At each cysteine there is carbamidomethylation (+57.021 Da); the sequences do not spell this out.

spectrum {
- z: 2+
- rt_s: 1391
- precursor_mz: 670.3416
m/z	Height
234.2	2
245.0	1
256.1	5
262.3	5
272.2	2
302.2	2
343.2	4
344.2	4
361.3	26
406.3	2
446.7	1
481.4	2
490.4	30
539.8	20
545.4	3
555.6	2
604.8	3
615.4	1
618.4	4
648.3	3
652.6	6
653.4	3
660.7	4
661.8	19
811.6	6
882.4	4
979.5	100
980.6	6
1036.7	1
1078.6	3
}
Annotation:
y4	545.4
y6	811.6
y6++	406.3
y7	882.4
y8	979.5
y8++	490.4
y9	1078.6
y9++	539.8
b2	262.3
b3	361.3
b9	1036.7
y8-H2O++	481.4
b3-H2O	343.2
b6-H2O	648.3
a2	234.2
prec-H2O++	661.8
y8 M+1	980.6
Likeliest peptide: NFVPAHEQIER (prob. 99%)
Modifications: none
Monoisotopic mass: 1338.6680 Da
Mass error: +0.4 ppm
Matched intensity: 86%
Bonds covered: 6 of 10
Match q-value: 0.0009
Measured neutral mass: 1338.669 Da

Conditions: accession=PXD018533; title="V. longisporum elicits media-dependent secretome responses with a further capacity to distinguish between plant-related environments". The sample was obtained from Verticillium longisporum. Supernatant proteins precipitated with TCA/acetone, separated by 12% SDS-PAGE, lanes cut into ten slices, in-gel trypsin digestion; C18 PepMap nano-LC with LTQ Velos Pro MS/MS; Proteome Discoverer Sequest/Mascot search, spectral counting. Sample conditions: strain: Vl43; material: culture supernatant (exoproteome); medium: simulated xylem medium; time: 4 days in test medium after 4 days pre-culture. Peptides were generated by digestion with trypsin. The fragmentation method was CID, and the measurements were made on LTQ Orbitrap Velos. The fragment scans are low resolution (about ±0.5 m/z).